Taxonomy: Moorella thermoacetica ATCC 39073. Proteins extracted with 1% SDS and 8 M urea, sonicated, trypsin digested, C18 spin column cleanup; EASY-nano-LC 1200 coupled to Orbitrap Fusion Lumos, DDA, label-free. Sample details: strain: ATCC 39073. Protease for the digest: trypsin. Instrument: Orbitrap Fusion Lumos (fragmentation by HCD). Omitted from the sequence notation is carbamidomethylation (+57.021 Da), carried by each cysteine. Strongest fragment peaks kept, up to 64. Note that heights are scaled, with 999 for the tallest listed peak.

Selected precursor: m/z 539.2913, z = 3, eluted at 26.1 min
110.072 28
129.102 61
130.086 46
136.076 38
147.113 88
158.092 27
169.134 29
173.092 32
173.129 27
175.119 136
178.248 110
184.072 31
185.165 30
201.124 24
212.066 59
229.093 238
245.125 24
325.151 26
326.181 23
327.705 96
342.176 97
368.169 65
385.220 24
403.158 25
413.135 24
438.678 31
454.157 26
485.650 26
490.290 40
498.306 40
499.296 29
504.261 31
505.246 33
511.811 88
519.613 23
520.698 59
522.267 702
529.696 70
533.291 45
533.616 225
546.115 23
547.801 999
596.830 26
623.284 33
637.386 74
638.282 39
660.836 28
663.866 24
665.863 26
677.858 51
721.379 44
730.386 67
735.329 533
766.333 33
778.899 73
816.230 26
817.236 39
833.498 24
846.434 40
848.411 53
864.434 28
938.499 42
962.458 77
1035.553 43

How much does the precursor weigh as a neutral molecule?
Take the m/z, subtract 1.00728, multiply what remains by 3, and you get 1614.852 Da.

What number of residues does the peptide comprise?
13 residues long.

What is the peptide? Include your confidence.
REVIRPVEDPYSR [0.99]

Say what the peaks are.
* 136.08 = immonium Y
* 158.09 = y1-NH3
* 175.12 = y1
* 245.13 = y2-NH3
* 327.71 = b5^2
* 385.22 = b3
* 490.29 = b8^2
* 498.31 = b4
* 504.26 = y4-H2O
* 505.25 = y4-NH3
* 522.27 = y4
* 533.29 = parent-H2O^3
* 533.62 = parent-NH3^3
* 547.80 = b9^2
* 637.39 = b5-NH3
* 665.86 = y11^2
* 677.86 = b11^2
* 721.38 = b12^2
* 730.39 = y12^2
* 766.33 = y6
* 833.50 = b7-NH3
* 962.46 = y8

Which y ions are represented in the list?
y1, y4, y6, y8, y11 and y12.

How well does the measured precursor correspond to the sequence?
Against the calculated m/z of 539.2899, the error is +2.6 ppm.